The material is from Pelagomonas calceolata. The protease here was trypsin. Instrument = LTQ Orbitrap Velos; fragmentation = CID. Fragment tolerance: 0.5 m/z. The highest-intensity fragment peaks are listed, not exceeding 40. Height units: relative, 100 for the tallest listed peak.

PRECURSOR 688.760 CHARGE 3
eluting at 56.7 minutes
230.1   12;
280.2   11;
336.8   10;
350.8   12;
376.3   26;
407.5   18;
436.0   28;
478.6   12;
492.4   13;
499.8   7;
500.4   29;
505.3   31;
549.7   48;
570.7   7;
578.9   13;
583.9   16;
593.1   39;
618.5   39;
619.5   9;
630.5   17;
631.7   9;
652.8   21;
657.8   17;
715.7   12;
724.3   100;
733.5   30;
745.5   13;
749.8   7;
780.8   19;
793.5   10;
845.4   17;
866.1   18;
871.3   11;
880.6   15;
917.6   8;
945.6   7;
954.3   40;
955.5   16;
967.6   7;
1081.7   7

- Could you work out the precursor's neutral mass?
  2063.258 Da [(m/z − 1.00728) × 3].

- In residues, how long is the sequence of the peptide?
  12 residues.

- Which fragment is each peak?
  376.3	y1 +K(tmt)
505.3	y2 +E
618.5	y3 +I
733.5	y4 +D
880.6	y5 +F
967.6	y6 +S
1081.7	y7 +N
350.8	b2^2 +(tmt)-K(tmt)I
407.5	b3^2 +I
436.0	b4^2 +G
492.4	b5^2 +I
549.7	b6^2 +N
593.1	b7^2 +S
724.3	b9^2 +FD
780.8	b10^2 +I
845.4	b11^2 +E
583.9	b7-H2O^2
619.5	y3+i

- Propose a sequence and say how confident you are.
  {"(tmt)-K(tmt)IIGINSFDIEK(tmt)": "very high, 99%"}

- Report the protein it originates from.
  CobW C-terminal domain-containing protein (PCAL00307_LOCUS3236, A0A7S4E3I3), residues 273 to 284; the same sequence is also encoded elsewhere (other genes: 2).